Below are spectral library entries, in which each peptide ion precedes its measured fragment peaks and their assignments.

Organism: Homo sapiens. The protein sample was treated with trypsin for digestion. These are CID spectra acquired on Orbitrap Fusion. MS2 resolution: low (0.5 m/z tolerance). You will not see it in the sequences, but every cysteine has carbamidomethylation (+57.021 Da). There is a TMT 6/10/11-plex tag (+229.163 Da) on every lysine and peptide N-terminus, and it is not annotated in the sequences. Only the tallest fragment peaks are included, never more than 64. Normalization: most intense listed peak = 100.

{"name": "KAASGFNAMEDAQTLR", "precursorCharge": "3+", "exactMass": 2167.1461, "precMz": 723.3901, "peaks": {"315.95": 4, "329.92": [6, "b2++"], "351.53": 4, "365.52": [11, "b3++"], "376.42": 4, "394.95": 5, "408.98": [9, "b4++"], "437.48": [16, "b5++"], "497.15": 23, "511.07": [20, "b6++"], "517.52": [4, "y4+"], "519.59": 4, "553.96": 8, "568.14": [84, "b7++"], "581.49": 4, "588.51": [66, "y5+"], "589.63": [19, "y5+ iso1"], "594.58": 4, "603.75": [83, "b8++"], "622.24": 8, "646.66": 6, "655.16": 4, "657.07": 7, "658.51": [4, "b2+"], "660.60": 4, "666.43": 5, "669.30": [26, "b9++"], "682.38": 5, "687.68": 4, "691.55": 4, "702.04": 14, "703.58": [27, "y6+"], "705.72": 5, "707.43": 5, "708.93": 11, "711.57": [14, "b3-H2O+ or y13-H2O++"], "733.57": [19, "b10++"], "782.10": [12, "b11-H2O++"], "782.94": 7, "791.14": [100, "b11++"], "807.41": 5, "826.47": [11, "b12++"], "832.34": [22, "y7+"], "833.40": [5, "y7+ iso1"], "834.97": 6, "873.71": [6, "b5+"], "890.60": [15, "b13++"], "932.05": [12, "b14-H2O++"], "940.95": 6, "963.28": 28, "964.49": 7, "970.34": 4, "976.54": 4, "996.55": 8, "997.59": [11, "b15++"], "1005.15": 31, "1006.30": 48, "1020.30": 4, "1034.69": [17, "y9+"], "1134.74": [4, "b7+"], "1148.21": 10, "1149.32": 5, "1422.62": 4, "1439.69": [4, "y13+"]}}
Confidence: almost certain, 99%